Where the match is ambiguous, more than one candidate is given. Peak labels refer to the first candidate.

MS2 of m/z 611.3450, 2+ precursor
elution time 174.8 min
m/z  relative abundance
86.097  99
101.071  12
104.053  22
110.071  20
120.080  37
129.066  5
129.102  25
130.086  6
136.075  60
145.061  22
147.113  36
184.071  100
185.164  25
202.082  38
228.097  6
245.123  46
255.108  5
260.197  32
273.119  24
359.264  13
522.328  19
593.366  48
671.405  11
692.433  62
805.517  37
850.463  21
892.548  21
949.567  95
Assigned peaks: 86.10 Imm-L/I, 101.07 internal-GA-CO, 129.07 internal-GA, 129.10 y1-H2O, 130.09 y1-NH3, 136.08 Imm-Y, 145.06 b2, 147.11 y1, 184.07 b3-H2O, 202.08 b3, 245.12 a4, 255.11 b4-H2O, 260.20 y2, 273.12 b4, 359.26 y3, 522.33 y4, 593.37 y5, 692.43 y6, 805.52 y7, 892.55 y8, 949.57 y9
Likeliest peptide: GSGAGSLVAYVLK [near certain, 99%]
Calculated monoisotopic mass: 1220.6765 Da; Error: -0.9 ppm; From protein: DNA polymerase III subunit alpha (dnaEA, Q88MG5); Protein positions: 365-377; Neutral mass: 1220.675 Da; Residues the ladder does not order: G1-S2

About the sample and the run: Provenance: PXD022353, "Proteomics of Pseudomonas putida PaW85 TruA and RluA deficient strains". The sample comes from Pseudomonas putida KT2440. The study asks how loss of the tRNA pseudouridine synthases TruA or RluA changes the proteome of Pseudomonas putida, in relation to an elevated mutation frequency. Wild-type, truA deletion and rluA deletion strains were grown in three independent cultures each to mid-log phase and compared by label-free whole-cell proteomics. Sample conditions: strain: PaW85 (KT2440 isogenic); material: whole cells; genotype: wild type; medium: M9 glucose + casamino acids; time: mid-log phase. Digestion protease: trypsin. The data come from LTQ Orbitrap XL.